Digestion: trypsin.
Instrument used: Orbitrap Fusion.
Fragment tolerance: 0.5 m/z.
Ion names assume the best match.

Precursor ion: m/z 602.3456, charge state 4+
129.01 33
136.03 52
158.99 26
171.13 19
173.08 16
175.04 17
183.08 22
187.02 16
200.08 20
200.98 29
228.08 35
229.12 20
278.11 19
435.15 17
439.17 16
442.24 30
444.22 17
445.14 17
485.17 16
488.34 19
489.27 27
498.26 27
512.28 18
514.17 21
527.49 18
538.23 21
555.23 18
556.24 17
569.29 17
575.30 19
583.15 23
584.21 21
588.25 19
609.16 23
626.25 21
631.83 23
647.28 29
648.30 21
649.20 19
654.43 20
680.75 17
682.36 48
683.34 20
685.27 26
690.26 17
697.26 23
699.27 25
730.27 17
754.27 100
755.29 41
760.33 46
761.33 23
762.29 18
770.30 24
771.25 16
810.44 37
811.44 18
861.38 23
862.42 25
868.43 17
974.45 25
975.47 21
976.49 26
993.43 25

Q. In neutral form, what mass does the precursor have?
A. The expression (m/z − 1.00728) × 4 evaluates to 2405.353 Da.

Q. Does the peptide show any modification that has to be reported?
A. Nope.

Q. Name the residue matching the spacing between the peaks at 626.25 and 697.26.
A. The gap equals 71.01 and corresponds to alanine (A), which has a residue mass of 71.04.

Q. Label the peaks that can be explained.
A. 175.04 y1+ +R, 498.26 y4+ +SHV, 626.25 y5+ +Q, 697.26 y6+ +A, 754.27 y7+ +G, 512.28 b4+, 682.36 b6+ +AV, 810.44 b7+ +K, 575.30 b10++ +PLE, 631.83 b11++ +I, 770.30 b13++ +YN, 129.01 a1+, 136.03 immonium Y, 683.34 b6+ iso1, 755.29 y7+ iso1, 811.44 b7+ iso1

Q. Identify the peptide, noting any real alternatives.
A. RIIEAVKPLEIYNLGAQSHVR (almost certain, 99%)

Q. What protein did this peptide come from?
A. GDP-mannose 4,6-dehydratase (gmd, Q118X8), residues 75 to 95.

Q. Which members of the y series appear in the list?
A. y1, y4, y5, y6 and y7.

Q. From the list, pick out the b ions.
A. b4, b6, b7, b10, b11 and b13.